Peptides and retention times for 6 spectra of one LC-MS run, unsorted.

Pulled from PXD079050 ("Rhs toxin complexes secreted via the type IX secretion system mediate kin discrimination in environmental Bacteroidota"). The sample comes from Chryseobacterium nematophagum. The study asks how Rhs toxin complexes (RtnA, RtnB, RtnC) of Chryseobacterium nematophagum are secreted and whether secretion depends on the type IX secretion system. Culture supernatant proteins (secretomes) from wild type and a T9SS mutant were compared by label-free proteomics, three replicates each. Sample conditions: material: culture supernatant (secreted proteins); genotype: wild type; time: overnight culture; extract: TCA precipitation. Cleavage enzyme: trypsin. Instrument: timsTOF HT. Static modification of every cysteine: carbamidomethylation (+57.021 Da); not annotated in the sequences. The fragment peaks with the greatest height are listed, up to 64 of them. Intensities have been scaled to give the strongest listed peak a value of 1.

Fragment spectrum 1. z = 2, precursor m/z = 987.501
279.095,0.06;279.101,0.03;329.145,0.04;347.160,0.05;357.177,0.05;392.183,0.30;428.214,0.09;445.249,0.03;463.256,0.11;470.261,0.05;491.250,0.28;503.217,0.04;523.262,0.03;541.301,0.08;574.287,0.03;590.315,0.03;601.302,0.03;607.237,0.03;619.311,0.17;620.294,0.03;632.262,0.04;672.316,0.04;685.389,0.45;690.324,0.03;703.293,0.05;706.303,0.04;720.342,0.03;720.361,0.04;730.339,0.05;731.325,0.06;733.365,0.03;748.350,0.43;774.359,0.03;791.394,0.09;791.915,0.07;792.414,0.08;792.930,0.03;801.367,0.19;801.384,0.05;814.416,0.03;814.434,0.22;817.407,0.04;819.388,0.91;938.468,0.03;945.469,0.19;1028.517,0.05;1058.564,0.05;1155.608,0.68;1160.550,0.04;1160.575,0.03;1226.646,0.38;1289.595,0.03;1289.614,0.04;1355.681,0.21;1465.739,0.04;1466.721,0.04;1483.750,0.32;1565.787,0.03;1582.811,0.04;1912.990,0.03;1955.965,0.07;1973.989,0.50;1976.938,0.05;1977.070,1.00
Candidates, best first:
- N[Deamidated]YIVQEAPIMEPELQAK	very strong, 98%
Labelled peaks: y6 685.389 | y7 814.434 | y8 945.469 | y9 1058.564 | y10 1155.608 | y11 1226.646 | y12 1355.681 | y13 1483.750 | y14 1582.811 | y14²⁺ 791.915 | b2 279.095 | b3 392.183 | b4 491.250 | b5 619.311 | b6 748.350 | b7 819.388 | b10 1160.575 | b11 1289.614 | y13-H2O 1465.739 | y13-NH3 1466.721 | y13-H2O²⁺ 733.365 | y14-NH3 1565.787 | b5-H2O 601.302 | b6-H2O 730.339 | b6-NH3 731.325 | b7-H2O 801.384 | a4 463.256 | a6 720.361 | a7 791.394 | p 1973.989 | int QEA 329.145 | int VQE 357.177 | int VQEA 428.214 | int IVQE 470.261 | y14²⁺+i 792.414
Elution time: 49.6 minutes

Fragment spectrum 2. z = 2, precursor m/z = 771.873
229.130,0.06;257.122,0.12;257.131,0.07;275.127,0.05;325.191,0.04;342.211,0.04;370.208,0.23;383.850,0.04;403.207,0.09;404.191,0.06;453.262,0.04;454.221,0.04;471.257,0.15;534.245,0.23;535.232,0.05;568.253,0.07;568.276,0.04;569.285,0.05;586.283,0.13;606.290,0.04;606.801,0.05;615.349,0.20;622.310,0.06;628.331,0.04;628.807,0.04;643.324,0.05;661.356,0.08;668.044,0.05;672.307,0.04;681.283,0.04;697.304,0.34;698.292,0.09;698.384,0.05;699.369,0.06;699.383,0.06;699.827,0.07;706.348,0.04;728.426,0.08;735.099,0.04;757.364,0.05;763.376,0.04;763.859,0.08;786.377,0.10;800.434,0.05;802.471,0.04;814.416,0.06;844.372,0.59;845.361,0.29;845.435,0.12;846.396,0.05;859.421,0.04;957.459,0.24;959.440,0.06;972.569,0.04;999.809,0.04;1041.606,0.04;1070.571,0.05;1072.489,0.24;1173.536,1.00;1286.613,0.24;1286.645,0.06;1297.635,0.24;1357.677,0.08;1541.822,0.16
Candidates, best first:
- NAAITN[Deamidated]LFYMNNR	very strong, 99%
Labelled peaks: y3 403.207 | y4 534.245 | y5 697.304 | y6 844.372 | y7 957.459 | y8 1072.489 | y9 1173.536 | y10 1286.613 | b3 257.122 | b4 370.208 | b5 471.257 | b6 586.283 | b7 699.369 | y12-NH3²⁺ 706.348 | b6-H2O 568.276 | a3 229.130 | a4 342.211
Elution time: 49.2 minutes

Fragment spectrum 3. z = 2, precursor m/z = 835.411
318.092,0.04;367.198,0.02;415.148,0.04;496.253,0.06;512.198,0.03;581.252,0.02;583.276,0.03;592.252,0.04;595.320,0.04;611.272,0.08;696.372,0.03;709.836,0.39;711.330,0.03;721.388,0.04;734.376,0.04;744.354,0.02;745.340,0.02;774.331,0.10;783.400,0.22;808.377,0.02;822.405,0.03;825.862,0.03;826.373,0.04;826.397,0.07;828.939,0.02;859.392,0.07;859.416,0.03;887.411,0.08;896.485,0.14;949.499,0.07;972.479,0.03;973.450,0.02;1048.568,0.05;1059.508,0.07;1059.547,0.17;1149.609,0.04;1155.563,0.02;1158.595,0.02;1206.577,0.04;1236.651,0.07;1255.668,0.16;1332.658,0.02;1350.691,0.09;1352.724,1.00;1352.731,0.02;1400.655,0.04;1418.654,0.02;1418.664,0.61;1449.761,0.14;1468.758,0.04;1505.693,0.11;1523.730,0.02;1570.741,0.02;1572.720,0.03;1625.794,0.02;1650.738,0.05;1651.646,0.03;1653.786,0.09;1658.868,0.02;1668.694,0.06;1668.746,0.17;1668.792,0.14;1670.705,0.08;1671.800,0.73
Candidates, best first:
- SDN[Deamidated]PPVYISTVTYGR	very strong, 98%
Labelled peaks: y4 496.253 | y5 595.320 | y6 696.372 | y7 783.400 | y8 896.485 | y9 1059.547 | y11 1255.668 | y12 1352.724 | y13²⁺ 734.376 | b3 318.092 | b4 415.148 | b5 512.198 | b6 611.272 | b7 774.331 | b8 887.411 | a6 583.276 | a8 859.416 | p-H2O²⁺ 826.397
Elution time: 40.7 minutes

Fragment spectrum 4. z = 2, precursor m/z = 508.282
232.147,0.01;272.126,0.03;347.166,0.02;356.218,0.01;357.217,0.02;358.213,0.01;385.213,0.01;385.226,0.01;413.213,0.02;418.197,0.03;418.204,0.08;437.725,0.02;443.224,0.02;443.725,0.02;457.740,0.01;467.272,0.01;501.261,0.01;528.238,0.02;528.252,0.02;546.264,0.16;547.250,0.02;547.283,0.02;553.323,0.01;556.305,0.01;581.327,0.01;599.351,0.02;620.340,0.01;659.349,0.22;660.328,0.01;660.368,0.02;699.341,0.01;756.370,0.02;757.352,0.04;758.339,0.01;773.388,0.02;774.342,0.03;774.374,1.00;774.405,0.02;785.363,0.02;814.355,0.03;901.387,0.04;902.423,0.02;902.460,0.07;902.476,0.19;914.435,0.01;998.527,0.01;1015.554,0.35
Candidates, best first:
- LKN[Deamidated]IQADGR	very strong, 99%
Labelled peaks: y3 347.166 | y4 418.204 | y5 546.264 | y6 659.349 | y7 774.374 | y8 902.476 | b3 357.217 | y5-H2O 528.252 | y7-H2O 756.370 | y7-NH3 757.352 | y8-NH3²⁺ 443.224 | b5-NH3 581.327 | p 1015.554 | y8-NH3²⁺+i 443.725
Elution time: 18.4 minutes

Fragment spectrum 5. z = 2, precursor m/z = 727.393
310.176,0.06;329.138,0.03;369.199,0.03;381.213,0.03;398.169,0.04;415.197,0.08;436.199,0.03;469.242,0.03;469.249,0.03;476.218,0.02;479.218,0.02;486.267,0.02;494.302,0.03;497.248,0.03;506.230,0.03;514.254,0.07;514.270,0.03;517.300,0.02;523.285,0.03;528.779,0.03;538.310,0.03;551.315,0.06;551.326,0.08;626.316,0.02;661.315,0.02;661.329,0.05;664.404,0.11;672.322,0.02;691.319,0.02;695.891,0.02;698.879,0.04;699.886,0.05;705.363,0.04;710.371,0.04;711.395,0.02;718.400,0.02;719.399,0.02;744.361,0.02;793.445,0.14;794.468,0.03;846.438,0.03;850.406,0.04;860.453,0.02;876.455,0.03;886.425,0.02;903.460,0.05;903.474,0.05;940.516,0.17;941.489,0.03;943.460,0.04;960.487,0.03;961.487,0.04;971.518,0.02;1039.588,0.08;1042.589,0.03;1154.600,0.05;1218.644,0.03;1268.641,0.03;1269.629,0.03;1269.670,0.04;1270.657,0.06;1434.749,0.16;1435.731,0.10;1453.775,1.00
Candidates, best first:
- GKNN[Deamidated]VFQ[Deamidated]IGLAYK	strong, 95%
Labelled peaks: y2 310.176 | y3 381.213 | y4 494.302 | y5 551.315 | y6 664.404 | y7 793.445 | y8 940.516 | y9 1039.588 | y10 1154.600 | y11 1268.641 | y12²⁺ 698.879 | b4 415.197 | b5 514.254 | b6 661.329 | b8 903.460 | b9 960.487 | y11-NH3²⁺ 626.316 | b4-NH3 398.169 | b8-NH3 886.425 | b9-NH3 943.460 | b10-NH3²⁺ 528.779 | a5 486.267 | p 1453.775
Elution time: 41.7 minutes

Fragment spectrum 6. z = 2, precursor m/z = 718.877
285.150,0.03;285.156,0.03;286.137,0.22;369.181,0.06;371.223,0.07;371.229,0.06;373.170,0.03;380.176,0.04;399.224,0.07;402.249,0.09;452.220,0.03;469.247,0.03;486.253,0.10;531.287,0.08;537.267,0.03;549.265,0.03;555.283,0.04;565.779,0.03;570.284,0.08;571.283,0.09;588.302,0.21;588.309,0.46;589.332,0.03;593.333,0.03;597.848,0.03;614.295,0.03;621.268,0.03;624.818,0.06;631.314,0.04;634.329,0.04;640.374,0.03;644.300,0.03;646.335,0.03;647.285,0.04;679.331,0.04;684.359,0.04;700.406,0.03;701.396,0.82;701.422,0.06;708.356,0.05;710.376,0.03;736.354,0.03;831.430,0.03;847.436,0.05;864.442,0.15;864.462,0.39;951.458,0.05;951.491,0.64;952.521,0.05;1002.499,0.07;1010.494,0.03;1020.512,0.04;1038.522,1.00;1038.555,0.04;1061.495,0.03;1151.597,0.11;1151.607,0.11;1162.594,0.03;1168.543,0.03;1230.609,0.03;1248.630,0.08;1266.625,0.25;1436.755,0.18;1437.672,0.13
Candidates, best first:
- AVN[Deamidated]LSSYIGQ[Deamidated]NIR	strong, 95%
Labelled peaks: y3 402.249 | y4 531.287 | y5 588.309 | y6 701.396 | y7 864.462 | y8 951.491 | y9 1038.522 | y10 1151.607 | y11 1266.625 | b3 286.137 | b4 399.224 | b5 486.253 | b7 736.354 | y5-NH3 571.283 | y6-NH3 684.359 | y7-NH3 847.436 | y9-H2O 1020.512 | y11-H2O 1248.630 | y11-H2O²⁺ 624.818 | b6-H2O 555.283 | b8-H2O 831.430 | a4 371.229 | a7 708.356
Elution time: 45.6 minutes